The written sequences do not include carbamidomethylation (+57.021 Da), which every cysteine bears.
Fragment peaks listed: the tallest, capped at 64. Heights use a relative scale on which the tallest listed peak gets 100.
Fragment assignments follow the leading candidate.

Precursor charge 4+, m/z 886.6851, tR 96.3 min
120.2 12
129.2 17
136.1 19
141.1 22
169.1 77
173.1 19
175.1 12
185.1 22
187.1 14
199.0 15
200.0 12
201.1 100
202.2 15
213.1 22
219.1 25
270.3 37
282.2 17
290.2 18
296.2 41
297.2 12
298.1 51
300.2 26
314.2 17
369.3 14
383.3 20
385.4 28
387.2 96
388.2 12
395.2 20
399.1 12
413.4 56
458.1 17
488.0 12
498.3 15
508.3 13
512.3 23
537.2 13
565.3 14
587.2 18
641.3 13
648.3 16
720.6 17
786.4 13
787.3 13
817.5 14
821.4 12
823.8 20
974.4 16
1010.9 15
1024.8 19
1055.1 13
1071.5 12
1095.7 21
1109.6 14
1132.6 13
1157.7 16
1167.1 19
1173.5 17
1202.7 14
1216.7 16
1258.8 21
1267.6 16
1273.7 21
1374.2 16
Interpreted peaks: [(173.1, "a2+"), (201.1, "b2+"), (219.1, "y2+"), (290.2, "y3+"), (296.2, "b3-H2O+"), (314.2, "b3+"), (387.2, "y4+"), (388.2, "y4+ M+1"), (395.2, "b4-H2O+"), (413.4, "b4+ or b8++"), (498.3, "a5+"), (508.3, "b5-H2O+"), (587.2, "y6+"), (1216.7, "y26++")]
ID: ISLVLVAEESAESAESAGDKGAEKAEGAAADVTPAEA - very likely
Mods: none | Elemental formula: C148H243N39O61 | Error: +0.0 ppm | Matched intensity: 33% | Bonds covered: 7 of 36 | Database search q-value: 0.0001 | Protein: Polyribonucleotide nucleotidyltransferase (pnp, A0QVQ5) | Taxon: Mycolicibacterium smegmatis

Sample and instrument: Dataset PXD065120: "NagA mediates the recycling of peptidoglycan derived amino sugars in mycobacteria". organism=Mycolicibacterium smegmatis. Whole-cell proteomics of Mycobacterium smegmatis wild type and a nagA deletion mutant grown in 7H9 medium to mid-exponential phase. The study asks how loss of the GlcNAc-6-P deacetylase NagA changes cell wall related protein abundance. Sample details: material: whole cells; medium: Middlebrook 7H9; time: mid-exponential phase (OD600 0.8); genotype: wild type. Proteolysis: trypsin. The mass spectrometer used for acquisition was Orbitrap Fusion. Fragment m/z values are accurate only to about 0.5.